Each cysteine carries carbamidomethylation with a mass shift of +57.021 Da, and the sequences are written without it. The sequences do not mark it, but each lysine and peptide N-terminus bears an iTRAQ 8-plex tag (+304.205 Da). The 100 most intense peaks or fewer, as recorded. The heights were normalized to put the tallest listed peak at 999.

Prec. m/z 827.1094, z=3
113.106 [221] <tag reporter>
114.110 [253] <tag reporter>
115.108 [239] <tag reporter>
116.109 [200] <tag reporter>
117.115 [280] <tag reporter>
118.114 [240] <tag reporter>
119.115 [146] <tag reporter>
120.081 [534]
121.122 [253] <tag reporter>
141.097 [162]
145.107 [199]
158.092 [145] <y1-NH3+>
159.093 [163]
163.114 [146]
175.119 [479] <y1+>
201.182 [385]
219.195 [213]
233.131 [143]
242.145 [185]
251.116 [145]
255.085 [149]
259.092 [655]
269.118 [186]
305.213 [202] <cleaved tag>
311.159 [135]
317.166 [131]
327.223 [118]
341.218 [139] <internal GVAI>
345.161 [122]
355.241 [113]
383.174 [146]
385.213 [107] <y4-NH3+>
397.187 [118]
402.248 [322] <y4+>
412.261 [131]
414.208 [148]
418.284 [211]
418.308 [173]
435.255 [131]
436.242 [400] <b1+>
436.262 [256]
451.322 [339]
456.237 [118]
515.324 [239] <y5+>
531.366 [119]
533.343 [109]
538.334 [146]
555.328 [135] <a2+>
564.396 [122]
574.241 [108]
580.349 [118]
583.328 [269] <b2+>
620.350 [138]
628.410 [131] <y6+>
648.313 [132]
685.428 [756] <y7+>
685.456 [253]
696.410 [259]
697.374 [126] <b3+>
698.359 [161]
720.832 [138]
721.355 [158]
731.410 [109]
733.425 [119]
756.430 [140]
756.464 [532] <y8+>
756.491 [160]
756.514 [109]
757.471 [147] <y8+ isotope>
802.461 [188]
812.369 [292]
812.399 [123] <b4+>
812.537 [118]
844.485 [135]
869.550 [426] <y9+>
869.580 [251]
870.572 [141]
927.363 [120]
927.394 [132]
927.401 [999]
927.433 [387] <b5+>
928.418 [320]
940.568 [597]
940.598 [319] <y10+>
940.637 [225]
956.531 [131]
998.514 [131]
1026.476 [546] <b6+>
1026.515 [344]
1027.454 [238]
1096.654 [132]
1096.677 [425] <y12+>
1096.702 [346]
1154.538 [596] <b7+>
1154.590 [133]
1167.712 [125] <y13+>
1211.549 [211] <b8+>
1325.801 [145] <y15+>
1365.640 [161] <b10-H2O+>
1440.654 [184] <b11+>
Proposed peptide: MFNDDVQGTAGVAIAGLLGAVR
Confidence: confident
Other contenders: none
Calculated mass: 2478.3207 Da
Precursor error: -5.8 ppm
Bond coverage: 19 of 21
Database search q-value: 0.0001
Observed mass: 2478.306 Da

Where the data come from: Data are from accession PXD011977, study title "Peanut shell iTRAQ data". The sample comes from Arachis hypogaea. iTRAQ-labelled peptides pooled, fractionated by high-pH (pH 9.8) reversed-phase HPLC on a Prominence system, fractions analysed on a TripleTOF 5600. The sample: run type: fraction series; material: shell; extract: high-pH reversed-phase peptide fraction; itraq channels: mixed treatment conditions. Cleaved with trypsin. The experiment used TripleTOF 5600 as its mass spectrometer.